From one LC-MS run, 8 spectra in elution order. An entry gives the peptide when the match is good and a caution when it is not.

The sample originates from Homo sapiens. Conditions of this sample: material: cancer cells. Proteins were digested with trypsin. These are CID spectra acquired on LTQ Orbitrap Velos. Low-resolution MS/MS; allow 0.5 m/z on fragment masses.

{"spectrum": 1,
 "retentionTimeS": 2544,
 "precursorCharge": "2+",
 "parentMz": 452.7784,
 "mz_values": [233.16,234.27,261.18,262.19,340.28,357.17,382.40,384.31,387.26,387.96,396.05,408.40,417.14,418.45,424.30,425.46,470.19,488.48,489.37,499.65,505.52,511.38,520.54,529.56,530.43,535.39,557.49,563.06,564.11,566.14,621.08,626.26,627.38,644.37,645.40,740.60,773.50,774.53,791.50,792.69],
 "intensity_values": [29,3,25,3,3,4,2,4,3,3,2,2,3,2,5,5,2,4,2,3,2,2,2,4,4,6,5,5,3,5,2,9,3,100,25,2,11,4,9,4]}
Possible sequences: {"IFSSLPLK": "99%"}
Mass error: -0.8 ppm; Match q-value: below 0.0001; Precursor neutral mass: 903.542 Da
Peaks accounted for:
- a(2), 233.16
- b(2), 261.18
- y(3)-NH3, 340.28
- b(4)-H2O, 417.14
- y(6), 644.37
- b(6), 645.40
- y(7)-H2O, 773.50
- y(7), 791.50
- y(7) 13C, 792.69

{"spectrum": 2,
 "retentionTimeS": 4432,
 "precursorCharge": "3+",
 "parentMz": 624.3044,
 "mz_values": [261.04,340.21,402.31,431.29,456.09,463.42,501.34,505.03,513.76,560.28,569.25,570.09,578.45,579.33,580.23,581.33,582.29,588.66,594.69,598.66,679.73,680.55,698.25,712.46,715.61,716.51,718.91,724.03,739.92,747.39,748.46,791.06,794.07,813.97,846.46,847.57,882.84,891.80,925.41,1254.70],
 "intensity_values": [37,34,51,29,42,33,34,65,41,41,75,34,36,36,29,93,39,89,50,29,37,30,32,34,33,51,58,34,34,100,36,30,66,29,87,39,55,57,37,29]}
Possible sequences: {"(pyro)-QTIAGDFEYFLNLNSR": "60%"}
Precursor neutral mass: 1869.891 Da
Peaks accounted for:
- b(9)++, 505.03
- y(8)++, 513.76
- b(6), 569.25
- b(6) 13C, 570.09
- y(9)++ or b(10)++, 578.45
- y(6), 716.51

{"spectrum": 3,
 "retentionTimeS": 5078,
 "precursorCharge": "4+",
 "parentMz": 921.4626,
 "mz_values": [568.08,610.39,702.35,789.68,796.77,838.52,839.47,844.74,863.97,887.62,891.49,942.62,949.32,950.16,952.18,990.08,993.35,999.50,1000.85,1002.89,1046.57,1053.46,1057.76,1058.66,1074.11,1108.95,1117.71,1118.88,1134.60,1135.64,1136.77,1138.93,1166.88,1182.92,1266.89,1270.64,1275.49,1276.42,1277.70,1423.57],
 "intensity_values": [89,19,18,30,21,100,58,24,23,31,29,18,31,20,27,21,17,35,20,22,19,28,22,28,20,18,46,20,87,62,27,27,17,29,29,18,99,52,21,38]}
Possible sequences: {"ALDTLIQSGPALSHLVSQTTAQMGQPQAPMGSYQR": "60%"}
Precursor neutral mass: 3681.821 Da
Peaks accounted for:
- y(10)++, 568.08
- y(5), 610.39
- y(7), 838.52
- y(7) 13C, 839.47
- y(8)-H2O, 891.49
- b(21)++, 1053.46
- y(10), 1134.60
- y(10) 13C, 1135.64
- b(23)++, 1182.92
- b(25)++, 1275.49
- b(28)++, 1423.57

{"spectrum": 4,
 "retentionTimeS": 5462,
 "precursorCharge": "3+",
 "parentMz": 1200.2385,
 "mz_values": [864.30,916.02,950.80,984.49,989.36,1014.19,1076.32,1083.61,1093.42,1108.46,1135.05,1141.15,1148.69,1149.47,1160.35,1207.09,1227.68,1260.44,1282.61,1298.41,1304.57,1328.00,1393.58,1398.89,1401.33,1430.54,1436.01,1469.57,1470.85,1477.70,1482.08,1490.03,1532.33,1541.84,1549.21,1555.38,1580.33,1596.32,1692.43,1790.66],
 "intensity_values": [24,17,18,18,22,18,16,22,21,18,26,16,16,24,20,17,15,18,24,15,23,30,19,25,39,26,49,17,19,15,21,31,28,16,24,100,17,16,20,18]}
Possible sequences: unidentified
Precursor neutral mass: 3597.694 Da

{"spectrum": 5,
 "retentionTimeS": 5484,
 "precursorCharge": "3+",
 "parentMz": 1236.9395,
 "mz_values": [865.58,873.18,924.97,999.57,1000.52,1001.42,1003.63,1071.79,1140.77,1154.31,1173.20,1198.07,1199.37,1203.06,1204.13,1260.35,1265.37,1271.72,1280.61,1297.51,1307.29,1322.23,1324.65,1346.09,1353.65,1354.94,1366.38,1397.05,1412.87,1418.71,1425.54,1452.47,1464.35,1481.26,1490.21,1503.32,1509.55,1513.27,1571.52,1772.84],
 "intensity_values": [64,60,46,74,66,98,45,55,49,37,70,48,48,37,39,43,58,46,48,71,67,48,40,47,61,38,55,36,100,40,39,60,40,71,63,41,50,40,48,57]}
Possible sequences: not identified
Precursor neutral mass: 3707.797 Da

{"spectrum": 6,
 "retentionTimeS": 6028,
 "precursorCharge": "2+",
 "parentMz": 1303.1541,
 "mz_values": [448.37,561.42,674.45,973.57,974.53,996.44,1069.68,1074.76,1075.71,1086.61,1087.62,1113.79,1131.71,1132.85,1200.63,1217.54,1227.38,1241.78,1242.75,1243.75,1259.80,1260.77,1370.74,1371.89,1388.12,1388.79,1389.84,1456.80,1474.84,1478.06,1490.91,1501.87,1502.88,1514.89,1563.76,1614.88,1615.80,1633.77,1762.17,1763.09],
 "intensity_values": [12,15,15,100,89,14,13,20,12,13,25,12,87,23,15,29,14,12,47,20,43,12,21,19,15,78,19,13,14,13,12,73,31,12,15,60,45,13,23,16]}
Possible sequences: {"QWSEGQQFLLEQGTPSDILGMLK": "99%"}
Mass error: +1.6 ppm; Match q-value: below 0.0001; Precursor neutral mass: 2604.294 Da
Peaks accounted for:
- y(4), 448.37
- y(5), 561.42
- y(6), 674.45
- y(9), 973.57
- y(10), 1074.76
- y(10) 13C, 1075.71
- b(9)-H2O, 1086.61
- b(9)-NH3, 1087.62
- y(11)-H2O, 1113.79
- y(11), 1131.71
- y(11) 13C, 1132.85
- b(10)-NH3, 1200.63
- b(10), 1217.54
- y(12)-H2O, 1241.78
- y(12)-NH3, 1242.75
- y(12)-NH3 13C, 1243.75
- y(12), 1259.80
- y(12) 13C, 1260.77
- y(13)-H2O, 1370.74
- y(13)-H2O 13C, 1371.89
- y(13), 1388.79
- y(13) 13C, 1389.84
- b(12)-H2O, 1456.80
- b(12), 1474.84
- y(14), 1501.87
- y(14) 13C, 1502.88
- b(13)-NH3, 1514.89
- y(15), 1614.88
- y(15) 13C, 1615.80
- y(16), 1762.17
- y(16) 13C, 1763.09

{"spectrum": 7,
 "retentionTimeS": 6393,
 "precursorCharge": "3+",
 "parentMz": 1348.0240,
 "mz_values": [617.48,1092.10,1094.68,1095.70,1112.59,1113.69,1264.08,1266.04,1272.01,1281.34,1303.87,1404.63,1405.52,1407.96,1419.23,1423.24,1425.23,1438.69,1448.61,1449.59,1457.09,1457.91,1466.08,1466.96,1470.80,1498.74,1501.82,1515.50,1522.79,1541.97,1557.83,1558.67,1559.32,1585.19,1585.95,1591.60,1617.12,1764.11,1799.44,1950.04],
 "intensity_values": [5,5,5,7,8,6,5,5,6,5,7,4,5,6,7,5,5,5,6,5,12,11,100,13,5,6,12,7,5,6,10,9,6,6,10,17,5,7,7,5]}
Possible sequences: {"IDAWAQLNSIPGQFTGSTGVQVLTQEQLANTGAQAWIK": "60%"}
Precursor neutral mass: 4041.050 Da
Peaks accounted for:
- b(10)-H2O, 1094.68
- b(10)-NH3, 1095.70
- b(10), 1112.59
- b(10) 13C, 1113.69
- y(28)-H2O++ or y(28)-NH3++, 1457.09
- y(28)++, 1466.08
- b(14), 1541.97
- y(14), 1557.83
- y(14) 13C, 1558.67

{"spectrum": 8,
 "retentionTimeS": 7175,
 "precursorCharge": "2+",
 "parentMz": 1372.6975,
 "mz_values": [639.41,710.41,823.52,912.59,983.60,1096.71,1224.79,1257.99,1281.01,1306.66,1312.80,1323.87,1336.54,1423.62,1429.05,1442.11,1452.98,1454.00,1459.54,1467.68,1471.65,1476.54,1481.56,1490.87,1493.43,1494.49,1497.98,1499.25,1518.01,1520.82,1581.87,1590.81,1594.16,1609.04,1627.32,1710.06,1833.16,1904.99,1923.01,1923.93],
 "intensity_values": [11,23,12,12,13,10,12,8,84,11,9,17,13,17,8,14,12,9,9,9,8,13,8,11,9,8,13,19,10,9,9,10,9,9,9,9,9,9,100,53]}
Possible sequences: {"AIPLWELPDQEEVQLADTMFGLTK": "90%"}
Mass error: +0.9 ppm; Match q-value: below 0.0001; Precursor neutral mass: 2743.380 Da
Peaks accounted for:
- b(6), 710.41
- b(7), 823.52
- y(8), 912.59
- y(9), 983.60
- y(10), 1096.71
- y(11), 1224.79
- y(22)++, 1281.01
- y(12), 1323.87
- y(13), 1452.98
- y(13) 13C, 1454.00
- b(13), 1520.82
- y(14), 1581.87
- y(15), 1710.06
- b(16), 1833.16
- y(17)-NH3, 1904.99